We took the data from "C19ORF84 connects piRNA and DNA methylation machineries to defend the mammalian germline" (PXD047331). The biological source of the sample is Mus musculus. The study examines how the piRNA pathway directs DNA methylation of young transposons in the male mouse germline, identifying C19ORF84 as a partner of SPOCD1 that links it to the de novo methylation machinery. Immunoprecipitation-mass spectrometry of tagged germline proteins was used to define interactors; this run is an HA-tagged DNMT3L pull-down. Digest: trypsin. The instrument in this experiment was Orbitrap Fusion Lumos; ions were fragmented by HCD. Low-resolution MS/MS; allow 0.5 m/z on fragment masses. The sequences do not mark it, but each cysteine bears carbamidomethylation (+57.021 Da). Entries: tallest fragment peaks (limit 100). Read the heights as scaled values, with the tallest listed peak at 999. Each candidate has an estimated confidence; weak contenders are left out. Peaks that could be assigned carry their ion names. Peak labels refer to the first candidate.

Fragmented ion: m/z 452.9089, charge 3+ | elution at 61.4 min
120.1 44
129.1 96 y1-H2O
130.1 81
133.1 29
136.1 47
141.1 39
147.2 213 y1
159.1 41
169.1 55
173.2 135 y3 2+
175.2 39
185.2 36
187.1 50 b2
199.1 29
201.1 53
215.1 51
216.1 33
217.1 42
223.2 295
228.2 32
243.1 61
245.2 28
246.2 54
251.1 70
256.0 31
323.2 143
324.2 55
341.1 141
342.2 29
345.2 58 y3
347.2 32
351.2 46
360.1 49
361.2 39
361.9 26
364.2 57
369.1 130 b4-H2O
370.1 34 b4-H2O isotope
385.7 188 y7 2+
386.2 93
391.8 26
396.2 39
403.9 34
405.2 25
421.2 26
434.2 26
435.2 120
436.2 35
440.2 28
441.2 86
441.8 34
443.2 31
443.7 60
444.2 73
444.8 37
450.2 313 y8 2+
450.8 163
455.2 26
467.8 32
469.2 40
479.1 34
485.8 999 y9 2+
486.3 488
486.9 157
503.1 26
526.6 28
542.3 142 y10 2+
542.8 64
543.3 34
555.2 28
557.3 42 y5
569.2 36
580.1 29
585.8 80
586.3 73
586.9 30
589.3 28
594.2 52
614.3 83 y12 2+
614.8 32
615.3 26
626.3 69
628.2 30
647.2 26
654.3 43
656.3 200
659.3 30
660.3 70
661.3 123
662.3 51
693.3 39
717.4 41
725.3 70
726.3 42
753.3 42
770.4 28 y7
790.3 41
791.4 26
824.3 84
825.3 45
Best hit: EGSLAEGRPDVVK (prob. 99%)
Modifications: none
Explained intensity: 33%
Backbone bonds with an ion: 9 of 12
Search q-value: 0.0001
Species: Mus musculus
Neutral mass: 1355.705 Da